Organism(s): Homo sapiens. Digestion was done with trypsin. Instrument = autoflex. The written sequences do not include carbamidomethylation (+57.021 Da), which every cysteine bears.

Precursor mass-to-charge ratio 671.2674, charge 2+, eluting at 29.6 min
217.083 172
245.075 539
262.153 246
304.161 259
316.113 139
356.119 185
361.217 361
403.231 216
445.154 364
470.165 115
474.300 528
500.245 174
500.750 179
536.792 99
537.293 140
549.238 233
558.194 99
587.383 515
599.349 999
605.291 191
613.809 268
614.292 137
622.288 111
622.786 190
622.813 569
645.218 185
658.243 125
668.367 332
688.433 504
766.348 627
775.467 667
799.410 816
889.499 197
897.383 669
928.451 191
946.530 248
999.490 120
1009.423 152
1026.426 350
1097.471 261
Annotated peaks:
304.16,y2 +ER
403.23,y3 +V
599.35,y5 +PV
766.35,y6 +S[+79.9663]
897.38,y7 +M
1026.43,y8 +E
1097.47,y9 +A
549.24,y9++
245.08,b2 +DE
316.11,b3 +A
445.15,b4 +E
668.37,y6-H3PO4
799.41,y7-H3PO4
928.45,y8-H3PO4
1009.42,y8-NH3
999.49,y9-H3PO4
500.25,y9-H3PO4++
558.19,b5-H2O
645.22,b6-H3PO4
217.08,a2
622.29,precursor-H3PO4++
500.75,y9-H3PO4++ isotope
Candidate peptides: {"DEAEMS[+79.9663]PVVER": "99%"}
Chemical formula: C51H85N14O24PS
Error: -8.7 ppm
Species: Homo sapiens
Observed mass: 1340.520 Da
Order taken from the database: D1-E2, P7-V8, E10-R11